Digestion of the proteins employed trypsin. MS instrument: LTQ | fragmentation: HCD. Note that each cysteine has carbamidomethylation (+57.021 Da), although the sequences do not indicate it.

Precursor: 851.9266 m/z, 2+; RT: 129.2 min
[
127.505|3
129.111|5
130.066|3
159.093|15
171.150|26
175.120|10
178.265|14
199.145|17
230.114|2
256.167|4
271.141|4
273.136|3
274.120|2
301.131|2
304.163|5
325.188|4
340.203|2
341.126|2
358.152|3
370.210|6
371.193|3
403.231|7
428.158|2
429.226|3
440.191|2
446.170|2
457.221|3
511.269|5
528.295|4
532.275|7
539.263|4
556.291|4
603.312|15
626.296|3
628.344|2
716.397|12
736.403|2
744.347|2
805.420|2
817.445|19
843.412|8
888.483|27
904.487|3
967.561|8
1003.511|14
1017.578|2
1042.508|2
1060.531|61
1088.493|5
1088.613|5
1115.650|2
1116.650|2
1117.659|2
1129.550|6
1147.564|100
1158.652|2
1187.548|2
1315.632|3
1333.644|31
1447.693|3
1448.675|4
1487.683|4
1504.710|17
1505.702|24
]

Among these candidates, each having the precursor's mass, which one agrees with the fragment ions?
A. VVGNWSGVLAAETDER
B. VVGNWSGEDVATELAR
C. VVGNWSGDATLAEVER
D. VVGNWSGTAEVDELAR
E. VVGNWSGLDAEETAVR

C

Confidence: 99%
Peak assignments:
- imm W, 159.093
- a2, 171.150
- y1, 175.120
- b2, 199.145
- b3, 256.167
- int. VGN, 271.141
- int. NW-CO, 273.136
- int. WS, 274.120
- int. NW, 301.131
- y2, 304.163
- int. GNW, 358.152
- b4, 370.210
- y3, 403.231
- int. WSGD, 446.170
- int. VGNW, 457.221
- a5, 528.295
- y4, 532.275
- b5-NH3, 539.263
- b5, 556.291
- y5, 603.312
- b6-NH3, 626.296
- y6, 716.397
- y14-NH3^2, 744.347
- y7, 817.445
- precursor-NH3^2, 843.412
- y8, 888.483
- y9, 1003.511
- y10, 1060.531
- y11-H2O, 1129.550
- y11, 1147.564
- y12-H2O, 1315.632
- y12, 1333.644
- y13, 1447.693
- y14-NH3, 1487.683
- y14, 1504.710
- y14 13C, 1505.702